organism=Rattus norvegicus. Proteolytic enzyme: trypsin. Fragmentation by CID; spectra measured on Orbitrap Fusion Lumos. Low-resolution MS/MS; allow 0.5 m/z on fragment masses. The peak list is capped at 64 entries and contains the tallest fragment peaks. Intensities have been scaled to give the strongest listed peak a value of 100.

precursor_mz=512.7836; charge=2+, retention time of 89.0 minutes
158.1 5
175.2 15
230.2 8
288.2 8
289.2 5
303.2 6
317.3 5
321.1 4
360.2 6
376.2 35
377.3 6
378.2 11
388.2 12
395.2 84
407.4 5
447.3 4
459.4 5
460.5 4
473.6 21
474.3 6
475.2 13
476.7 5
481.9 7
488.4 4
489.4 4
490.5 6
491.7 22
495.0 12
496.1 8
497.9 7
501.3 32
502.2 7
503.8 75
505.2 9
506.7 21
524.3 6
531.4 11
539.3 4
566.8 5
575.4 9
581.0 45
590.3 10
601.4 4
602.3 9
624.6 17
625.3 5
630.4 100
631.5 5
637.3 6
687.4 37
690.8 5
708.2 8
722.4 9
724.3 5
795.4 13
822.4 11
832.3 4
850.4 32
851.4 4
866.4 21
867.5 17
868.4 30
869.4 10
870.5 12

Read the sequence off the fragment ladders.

The neutral mass is 1023.553 Da for the 2+ precursor at m/z 512.7836.

Stepping through the y ions from the C-terminus, beginning from water plus a proton (19.018):
y1 175.2: +156.2 = R
y3 395.2: +220.0 = a gap (could be G + Y, in either order)
y4 524.3: +129.1 = E
y5 637.3: +113.0 = L/I
y6 708.2: +70.9 = A
Intact peptide (MH+) less the final y ion: 316.4 = S with the terminal +229.16

b series read N-terminus first; origin at a proton (1.007):
b1 317.3: +316.3 = S with the terminal +229.16
b2 388.2: +70.9 = A
b3 501.3: +113.1 = L/I
b4 630.4: +129.1 = E
b5 687.4: +57.0 = G
b6 850.4: +163.0 = Y
The gap from the last b ion to the whole peptide (MH+, less water) is 156.1, which corresponds to R

[TMT6plex]-SALEGYR matches; calculated mass 1023.555 Da. Caveat: nothing in these steps tells L from I.

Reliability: 99%
Identified fragments:
  630.4 b4
  395.2 y3
  503.8 precursor-H2O²⁺
  687.4 b5
  850.4 b6
  501.3 b3
  175.2 y1
  388.2 b2
  378.2 y3-NH3
  822.4 a6
  602.3 a4
  708.2 y6
  502.2 b3 isotope
  360.2 a2
  524.3 y4
  637.3 y5
  317.3 b1
  158.1 y1-NH3
  631.5 b4 isotope
  832.3 b6-H2O
  321.1 y2-NH3
  851.4 b6 isotope